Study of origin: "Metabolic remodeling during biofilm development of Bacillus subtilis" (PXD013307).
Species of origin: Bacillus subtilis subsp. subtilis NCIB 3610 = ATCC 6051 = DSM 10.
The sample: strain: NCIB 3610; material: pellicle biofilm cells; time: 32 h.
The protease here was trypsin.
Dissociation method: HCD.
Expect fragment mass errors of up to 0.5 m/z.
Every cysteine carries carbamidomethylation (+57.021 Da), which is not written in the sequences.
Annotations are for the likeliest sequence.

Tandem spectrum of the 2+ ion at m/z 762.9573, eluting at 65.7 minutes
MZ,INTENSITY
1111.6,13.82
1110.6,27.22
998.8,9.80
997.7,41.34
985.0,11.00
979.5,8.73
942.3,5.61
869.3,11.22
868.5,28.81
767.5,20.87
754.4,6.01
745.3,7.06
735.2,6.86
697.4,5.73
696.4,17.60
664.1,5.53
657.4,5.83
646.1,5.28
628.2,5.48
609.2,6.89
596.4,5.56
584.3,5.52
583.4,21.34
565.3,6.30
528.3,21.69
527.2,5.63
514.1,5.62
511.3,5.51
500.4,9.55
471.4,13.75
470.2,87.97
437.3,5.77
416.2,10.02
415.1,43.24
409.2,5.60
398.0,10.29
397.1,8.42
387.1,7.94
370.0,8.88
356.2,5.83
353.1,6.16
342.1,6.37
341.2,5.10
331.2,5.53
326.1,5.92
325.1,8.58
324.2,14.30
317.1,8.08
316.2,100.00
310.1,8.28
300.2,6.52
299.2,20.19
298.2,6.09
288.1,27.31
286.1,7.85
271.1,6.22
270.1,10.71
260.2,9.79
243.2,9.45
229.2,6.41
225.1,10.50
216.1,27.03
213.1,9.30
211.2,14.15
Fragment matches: y2 at 260.2; y4 at 470.2; y5 at 583.4; y6 at 696.4; y7 at 767.5; y8 at 868.5; y9 at 997.7; y10 at 1110.6; b2 at 316.2; b3 at 415.1; b4 at 528.3; b5 at 657.4; b8 at 942.3; y2-NH3 at 243.2; y3-NH3 at 356.2; y5-H2O at 565.3; y9-H2O at 979.5; b3-H2O at 397.1; a2 at 288.1; a3 at 387.1; b3 isotope at 416.2; y4 isotope at 471.4; y5 isotope at 584.3; y6 isotope at 697.4; y8 isotope at 869.3; y9 isotope at 998.8; y10 isotope at 1111.6
Top candidate: WEVLETAILPLIK, probability 99%
PTMs: none
Monoisotopic mass: 1523.8963 Da
Backbone bonds with an ion: 9 of 12
From protein: Chemotaxis protein methyltransferase (cheR, P31105)
Residues: 78-90
Organism: Bacillus subtilis
Order not shown by the fragments: W1-E2, P10-L11, I12-K13